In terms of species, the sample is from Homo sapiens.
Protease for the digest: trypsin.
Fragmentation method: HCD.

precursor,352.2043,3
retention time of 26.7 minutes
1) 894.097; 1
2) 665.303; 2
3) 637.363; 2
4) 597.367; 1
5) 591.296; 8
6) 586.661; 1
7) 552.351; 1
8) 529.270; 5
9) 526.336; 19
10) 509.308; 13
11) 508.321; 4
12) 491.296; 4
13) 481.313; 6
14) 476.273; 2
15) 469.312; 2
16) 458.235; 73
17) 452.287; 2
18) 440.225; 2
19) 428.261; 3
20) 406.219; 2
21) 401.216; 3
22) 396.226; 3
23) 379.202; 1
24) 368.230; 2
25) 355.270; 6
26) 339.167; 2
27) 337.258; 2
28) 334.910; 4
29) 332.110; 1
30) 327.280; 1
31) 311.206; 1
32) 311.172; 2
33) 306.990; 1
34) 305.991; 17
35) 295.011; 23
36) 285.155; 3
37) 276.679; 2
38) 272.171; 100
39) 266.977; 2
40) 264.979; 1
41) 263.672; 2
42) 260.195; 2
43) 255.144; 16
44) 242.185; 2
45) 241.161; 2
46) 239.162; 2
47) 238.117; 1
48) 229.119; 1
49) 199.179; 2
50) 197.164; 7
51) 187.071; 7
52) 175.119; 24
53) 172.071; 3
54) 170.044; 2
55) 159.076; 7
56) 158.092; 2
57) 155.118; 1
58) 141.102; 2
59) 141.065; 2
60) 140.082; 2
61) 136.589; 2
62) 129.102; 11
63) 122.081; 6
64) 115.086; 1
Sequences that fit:
#1 RRRGAGQ[Deamidated]PR | 99%
Modified residues: deamidation on Q7
Molecular formula: C41H75N21O12
Theoretical neutral mass: 1053.5904 Da
Intensity explained: 65%
Bonds covered: 6 of 8
Species: Homo sapiens
Observed mass: 1053.591 Da
Order not shown by the fragments: none
Fragment assignments:
136.589 y2 2+
158.092 y1-NH3
159.076 internal-GQ[Deamidated]-CO
175.119 y1
187.071 internal-GQ[Deamidated]
255.144 y2-NH3
263.672 b4 2+
272.171 y2
401.216 y3
440.225 y4-H2O
452.287 b3-NH3
458.235 y4
469.312 b3
508.321 b4-H2O
509.308 b4-NH3
526.336 b4
529.270 y5
597.367 b5
637.363 b6-NH3